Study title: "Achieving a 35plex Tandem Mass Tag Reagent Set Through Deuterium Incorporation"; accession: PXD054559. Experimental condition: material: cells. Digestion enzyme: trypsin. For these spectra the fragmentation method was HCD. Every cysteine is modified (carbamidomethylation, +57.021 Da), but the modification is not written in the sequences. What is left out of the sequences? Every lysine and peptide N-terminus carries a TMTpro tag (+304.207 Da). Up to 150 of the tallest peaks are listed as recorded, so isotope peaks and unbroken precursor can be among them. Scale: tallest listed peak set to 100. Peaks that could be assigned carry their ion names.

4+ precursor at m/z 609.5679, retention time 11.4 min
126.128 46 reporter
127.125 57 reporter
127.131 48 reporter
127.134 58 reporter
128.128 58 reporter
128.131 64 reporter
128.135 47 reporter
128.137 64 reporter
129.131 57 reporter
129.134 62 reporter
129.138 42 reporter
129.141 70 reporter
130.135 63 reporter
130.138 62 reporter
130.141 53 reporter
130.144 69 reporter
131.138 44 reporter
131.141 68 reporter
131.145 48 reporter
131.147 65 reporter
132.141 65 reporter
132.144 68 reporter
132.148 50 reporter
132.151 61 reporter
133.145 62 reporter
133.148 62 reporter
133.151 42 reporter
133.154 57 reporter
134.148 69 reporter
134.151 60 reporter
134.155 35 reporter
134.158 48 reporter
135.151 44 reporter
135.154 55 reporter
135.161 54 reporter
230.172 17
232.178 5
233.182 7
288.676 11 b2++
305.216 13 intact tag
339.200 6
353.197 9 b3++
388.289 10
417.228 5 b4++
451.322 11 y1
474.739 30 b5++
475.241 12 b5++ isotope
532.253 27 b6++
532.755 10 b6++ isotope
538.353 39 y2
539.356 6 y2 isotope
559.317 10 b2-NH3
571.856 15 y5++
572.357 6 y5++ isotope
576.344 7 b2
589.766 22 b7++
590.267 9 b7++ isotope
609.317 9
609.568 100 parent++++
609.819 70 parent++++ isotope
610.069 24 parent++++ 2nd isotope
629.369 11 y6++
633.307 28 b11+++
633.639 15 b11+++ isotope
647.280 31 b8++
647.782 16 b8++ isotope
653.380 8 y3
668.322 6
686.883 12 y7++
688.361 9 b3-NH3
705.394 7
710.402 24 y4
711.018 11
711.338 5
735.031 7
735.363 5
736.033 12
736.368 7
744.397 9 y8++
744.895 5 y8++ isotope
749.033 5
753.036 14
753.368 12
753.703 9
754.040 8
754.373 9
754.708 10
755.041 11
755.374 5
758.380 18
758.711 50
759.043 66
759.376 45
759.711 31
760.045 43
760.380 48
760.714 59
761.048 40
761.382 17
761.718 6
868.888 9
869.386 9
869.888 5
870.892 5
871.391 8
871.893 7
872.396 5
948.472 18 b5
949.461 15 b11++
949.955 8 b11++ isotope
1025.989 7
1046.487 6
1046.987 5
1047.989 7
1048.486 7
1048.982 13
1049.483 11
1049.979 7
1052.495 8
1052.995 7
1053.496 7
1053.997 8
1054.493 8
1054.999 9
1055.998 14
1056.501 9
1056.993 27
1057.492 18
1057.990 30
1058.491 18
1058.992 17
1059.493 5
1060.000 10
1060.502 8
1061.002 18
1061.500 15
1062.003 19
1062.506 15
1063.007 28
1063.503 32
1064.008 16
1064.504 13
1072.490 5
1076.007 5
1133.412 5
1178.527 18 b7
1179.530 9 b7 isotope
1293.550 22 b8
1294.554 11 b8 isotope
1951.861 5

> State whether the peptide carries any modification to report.
No, none.

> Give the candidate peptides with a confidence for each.
RDEQDDDDKGDSK (firm, 99%)